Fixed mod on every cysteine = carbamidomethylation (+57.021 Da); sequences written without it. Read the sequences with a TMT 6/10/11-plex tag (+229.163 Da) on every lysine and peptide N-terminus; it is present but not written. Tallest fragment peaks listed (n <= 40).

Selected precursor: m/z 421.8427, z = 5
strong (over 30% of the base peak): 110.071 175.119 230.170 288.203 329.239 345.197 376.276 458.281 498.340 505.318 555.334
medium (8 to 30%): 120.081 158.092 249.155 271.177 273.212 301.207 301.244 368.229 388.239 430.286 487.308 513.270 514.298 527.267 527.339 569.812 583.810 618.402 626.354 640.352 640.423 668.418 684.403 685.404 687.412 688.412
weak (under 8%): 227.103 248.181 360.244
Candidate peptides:
  ASHQDRELLAHLEK | 0.99
Theoretical neutral mass: 2104.1795 Da; Share of listed intensity explained: 39%; Bonds covered: 8 of 13; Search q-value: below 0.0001; From protein: Protein bicaudal D homolog 2 (Bicd2, Q921C5); Residues: 493-506; Precursor neutral mass: 2104.177 Da
What each peak is:
  110.071 immonium H
  230.170 cleaved tag
  273.212 a1
  301.207 b1
  360.244 a2
  376.276 y1
  388.239 b2
  487.308 y2-H2O
  505.318 y2
  527.267 b7²⁺
  583.810 b8²⁺
  618.402 y3
  640.352 b9²⁺

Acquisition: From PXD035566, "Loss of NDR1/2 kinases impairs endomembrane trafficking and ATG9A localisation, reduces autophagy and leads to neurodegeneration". Source species: Mus musculus. Recorded for this sample: strain: C57BL/6J background; material: hippocampus; time: postnatal day 20; extract: total proteome (phospho-enrichment flow-through), high-pH reversed-phase fraction; tmt mix: 5 control and 5 Ndr1/2 double knockout hippocampi; fraction: high-pH fraction 4. Digestion was done with trypsin. Instrument: Orbitrap Eclipse; fragmentation: HCD.